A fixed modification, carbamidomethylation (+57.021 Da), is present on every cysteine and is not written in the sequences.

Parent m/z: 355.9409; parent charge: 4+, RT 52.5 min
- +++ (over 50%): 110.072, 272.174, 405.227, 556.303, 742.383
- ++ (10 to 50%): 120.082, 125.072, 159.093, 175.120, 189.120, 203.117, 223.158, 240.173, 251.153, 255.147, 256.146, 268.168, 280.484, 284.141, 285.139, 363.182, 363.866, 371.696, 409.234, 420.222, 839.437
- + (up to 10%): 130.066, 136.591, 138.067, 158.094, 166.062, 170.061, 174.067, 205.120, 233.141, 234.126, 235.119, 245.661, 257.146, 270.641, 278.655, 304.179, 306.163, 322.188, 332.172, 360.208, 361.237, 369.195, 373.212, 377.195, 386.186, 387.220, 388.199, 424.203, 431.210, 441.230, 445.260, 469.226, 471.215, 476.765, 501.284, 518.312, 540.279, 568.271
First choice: M(+15.99)ALHLPWFHPR, high
Calculated monoisotopic mass: 1419.7234 Da | Matched intensity: 80% | Backbone bonds with an ion: 8 of 10 | Precursor neutral mass: 1419.734 Da
Assignments:
272.174  y2+
556.303  y4+
110.072  imm(H)
405.227  b4-CH4SO+
742.383  y5+
420.222  y6++
409.234  y3+
284.141  internal PW
256.146  internal PW-CO
175.120  y1+
363.182  y5-NH3++
159.093  imm(W)
268.168  b3-CH4SO+
251.153  internal LH
120.082  imm(F)
255.147  y2-NH3+
223.158  internal LH-CO
280.484  y6+++
285.139  internal FH
839.437  y6+
363.866  y8+++
371.696  y5++
471.215  internal WFH
431.210  internal PWF
469.226  b4+
205.120  y3++
322.188  internal ALH
278.655  y4++
136.591  y2++
235.119  b4++
476.765  y7++
441.230  a4+
518.312  b5-CH4SO+
158.094  y1-NH3+
568.271  internal PWFH

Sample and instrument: This one is from Homo sapiens. Enzyme: trypsin. MS/MS fragmentation: HCD.